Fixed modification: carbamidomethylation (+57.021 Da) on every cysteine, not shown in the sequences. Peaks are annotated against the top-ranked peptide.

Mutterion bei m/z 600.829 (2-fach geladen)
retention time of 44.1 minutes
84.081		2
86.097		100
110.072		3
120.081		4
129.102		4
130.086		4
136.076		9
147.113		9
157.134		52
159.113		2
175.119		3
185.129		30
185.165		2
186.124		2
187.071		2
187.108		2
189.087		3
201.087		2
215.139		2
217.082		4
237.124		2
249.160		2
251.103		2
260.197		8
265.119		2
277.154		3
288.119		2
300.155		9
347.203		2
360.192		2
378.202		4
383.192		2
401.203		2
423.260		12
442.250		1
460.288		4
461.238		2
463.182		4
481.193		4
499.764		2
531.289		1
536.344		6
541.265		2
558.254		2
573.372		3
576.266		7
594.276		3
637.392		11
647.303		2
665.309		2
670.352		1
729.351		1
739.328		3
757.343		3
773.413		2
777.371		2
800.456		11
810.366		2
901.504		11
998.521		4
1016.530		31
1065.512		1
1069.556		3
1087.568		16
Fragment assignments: {"y1 +K": 147.113, "y2 +L": 260.197, "y3 +Y": 423.260, "y4 +L": 536.344, "y5 +T": 637.392, "y6 +Y": 800.456, "y7 +T": 901.504, "y8 +D": 1016.530, "y9 +A": 1087.568, "b2 +LA": 185.129, "b3 +D": 300.155, "b4 +T": 401.203, "b6 +YT": 665.309, "y1-H2O": 129.102, "y1-NH3": 130.086, "y7-H2O 2+": 442.250, "y8-H2O": 998.521, "y8-H2O 2+": 499.764, "y9-H2O": 1069.556, "b4-H2O": 383.192, "b6-H2O": 647.303, "a2": 157.134, "internal AD": 187.071, "internal DT-CO": 189.087, "internal TL": 215.139, "internal DT": 217.082, "internal TY-CO": 237.124, "internal LY-CO": 249.160, "internal TY": 265.119, "internal LY": 277.154, "internal ADT": 288.119, "internal YTL-H2O": 360.192, "internal YTL": 378.202, "internal DTYT": 481.193, "internal YTLY": 541.265, "imm K-NH3": 84.081, "imm L/I": 86.097, "imm Y": 136.076}
Proposed peptides:
1) LADTYTLYLK | 0.99
Elemental formula: C57H89N11O17
Cleavages seen: 9 of 9
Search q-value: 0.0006
Species: Cupriavidus necator
Stretches of unproven order: none

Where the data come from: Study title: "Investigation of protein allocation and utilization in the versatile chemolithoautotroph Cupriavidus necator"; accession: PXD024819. The sample was prepared from Cupriavidus necator H16. Sample details: strain: H16 (DSM 428); genome: GCA_000009285.2; material: whole cells; setting: chemostat steady state; medium: minimal medium, ammonium limitation (fructose carbon source); dilution rate: 0.20 per hour. Proteolysis was carried out with trypsin. Note that the data were acquired on Q Exactive HF with HCD fragmentation.